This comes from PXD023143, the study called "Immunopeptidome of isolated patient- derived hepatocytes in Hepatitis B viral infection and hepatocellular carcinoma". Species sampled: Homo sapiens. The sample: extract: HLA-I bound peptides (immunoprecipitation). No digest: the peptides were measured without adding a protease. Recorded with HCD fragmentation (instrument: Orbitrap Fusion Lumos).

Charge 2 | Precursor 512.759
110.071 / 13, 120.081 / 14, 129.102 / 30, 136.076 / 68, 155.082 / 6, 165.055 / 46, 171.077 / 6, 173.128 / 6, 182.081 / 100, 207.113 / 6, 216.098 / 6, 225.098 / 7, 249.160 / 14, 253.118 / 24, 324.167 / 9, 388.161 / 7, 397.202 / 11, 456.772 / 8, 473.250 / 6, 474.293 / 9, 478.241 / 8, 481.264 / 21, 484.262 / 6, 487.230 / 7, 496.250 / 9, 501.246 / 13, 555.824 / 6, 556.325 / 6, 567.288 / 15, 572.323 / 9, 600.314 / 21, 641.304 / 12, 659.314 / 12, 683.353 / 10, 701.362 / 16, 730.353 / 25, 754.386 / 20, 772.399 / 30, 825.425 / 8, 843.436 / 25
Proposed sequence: IYSHVTAAY
Probability: 0.99
Modifications: none | Formula: C48H69N11O14 | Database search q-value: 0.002 | Protein: Cytoglobin (CYGB, Q8WWM9) | Observed mass: 1023.503 Da
Peak assignments:
m/z 110.071: immonium H
m/z 136.076: immonium Y
m/z 182.081: y1
m/z 225.098: int(SH)
m/z 249.160: a2
m/z 253.118: y2
m/z 324.167: int(SHV)
m/z 388.161: int(YSH)
m/z 473.250: a4
m/z 487.230: int(YSHV)
m/z 501.246: b4
m/z 572.323: a5
m/z 600.314: b5
m/z 683.353: b6-H2O
m/z 701.362: b6
m/z 730.353: y7-H2O
m/z 754.386: b7-H2O
m/z 772.399: b7
m/z 825.425: b8-H2O
m/z 843.436: b8